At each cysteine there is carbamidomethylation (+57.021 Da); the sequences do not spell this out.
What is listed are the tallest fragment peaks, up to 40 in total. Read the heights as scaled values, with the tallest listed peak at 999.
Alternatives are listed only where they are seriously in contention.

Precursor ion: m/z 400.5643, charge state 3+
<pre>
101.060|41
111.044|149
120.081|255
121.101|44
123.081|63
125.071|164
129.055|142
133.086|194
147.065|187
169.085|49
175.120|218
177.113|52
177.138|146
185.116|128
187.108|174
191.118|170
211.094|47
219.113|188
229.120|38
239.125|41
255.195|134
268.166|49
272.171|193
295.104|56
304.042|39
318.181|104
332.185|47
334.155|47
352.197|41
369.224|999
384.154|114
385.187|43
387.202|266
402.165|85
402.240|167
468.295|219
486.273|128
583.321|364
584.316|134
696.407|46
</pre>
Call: AFVSVLDVPPR
How sure: 0.99
PTMs: none
Calculated monoisotopic mass: 1198.6710 Da
Explained intensity: 61%
Bonds covered: 8 of 10
Species: Rattus norvegicus
Measured neutral mass: 1198.671 Da
Order taken from the database: A1-F2, S4-V5
Labelled peaks:
* 175.120 = y1
* 272.171 = y2
* 369.224 = y3
* 185.116 = y3++
* 468.295 = y4
* 583.321 = y5
* 696.407 = y6
* 219.113 = b2
* 318.181 = b3
* 352.197 = y3-NH3
* 387.202 = b4-H2O
* 486.273 = b5-H2O
* 191.118 = a2
* 187.108 = internal VS
* 229.120 = internal LD
* 120.081 = F immonium

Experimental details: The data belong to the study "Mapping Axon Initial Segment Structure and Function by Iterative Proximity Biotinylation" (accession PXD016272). Sample organism: Rattus norvegicus. Conditions of this sample: strain: Sprague-Dawley; material: primary hippocampal neurons; extract: streptavidin pull-down of biotinylated proteins. The proteins had been digested by trypsin. Fragmentation was done with HCD.